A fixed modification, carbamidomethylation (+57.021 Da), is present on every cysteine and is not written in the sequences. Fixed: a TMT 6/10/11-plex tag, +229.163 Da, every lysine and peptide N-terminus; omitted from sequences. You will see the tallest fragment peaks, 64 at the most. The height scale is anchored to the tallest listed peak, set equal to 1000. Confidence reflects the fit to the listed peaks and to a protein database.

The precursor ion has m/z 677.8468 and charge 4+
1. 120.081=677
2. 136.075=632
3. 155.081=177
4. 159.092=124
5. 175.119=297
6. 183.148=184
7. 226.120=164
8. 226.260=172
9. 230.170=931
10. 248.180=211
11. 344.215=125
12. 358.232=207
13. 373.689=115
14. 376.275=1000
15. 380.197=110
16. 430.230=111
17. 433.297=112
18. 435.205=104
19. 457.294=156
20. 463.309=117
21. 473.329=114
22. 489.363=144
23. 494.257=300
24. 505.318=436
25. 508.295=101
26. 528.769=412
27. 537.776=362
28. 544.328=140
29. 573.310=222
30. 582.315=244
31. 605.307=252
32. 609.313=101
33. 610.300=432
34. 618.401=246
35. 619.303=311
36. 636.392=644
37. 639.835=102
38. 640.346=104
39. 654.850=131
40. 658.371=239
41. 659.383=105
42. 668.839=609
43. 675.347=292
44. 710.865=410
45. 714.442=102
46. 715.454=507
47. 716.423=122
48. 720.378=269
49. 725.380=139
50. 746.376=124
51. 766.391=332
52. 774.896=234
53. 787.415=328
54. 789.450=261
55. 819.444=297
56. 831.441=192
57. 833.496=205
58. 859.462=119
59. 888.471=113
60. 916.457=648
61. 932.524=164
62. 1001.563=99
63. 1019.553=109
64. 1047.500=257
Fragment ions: {"175.119": "y1", "230.170": "whole tag", "344.215": "b1", "457.294": "b2", "544.328": "b3", "573.310": "y7-H2O²⁺", "582.315": "y7²⁺", "639.835": "y8²⁺", "658.371": "b4", "675.347": "y9²⁺", "710.865": "y10²⁺", "766.391": "y11-NH3²⁺", "774.896": "y11²⁺", "787.415": "b5", "831.441": "y12²⁺", "916.457": "b6", "1047.500": "b7"}
Putative peptide: NLSNEEMIQAADELEEMKR - 0.99
Modifications: only the fixed ones
Formula: C107[13C]8H192N28[15N]2O40S2
Backbone bonds with an ion: 13 of 18
From protein: Transcription elongation factor A protein-like 1 (TCEAL1, Q15170)
Protein's organism: Homo sapiens
Observed mass: 2707.358 Da
Stretches of unproven order: E13-K18

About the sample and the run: The analysed material came from Homo sapiens. Sample details: strain: SaOS-2; material: osteosarcoma cells; tmt mix: MST4 overexpression and empty vector control, three replicates each. Protease for the digest: trypsin. Instrument used: Orbitrap Fusion. Fragmentation used: HCD.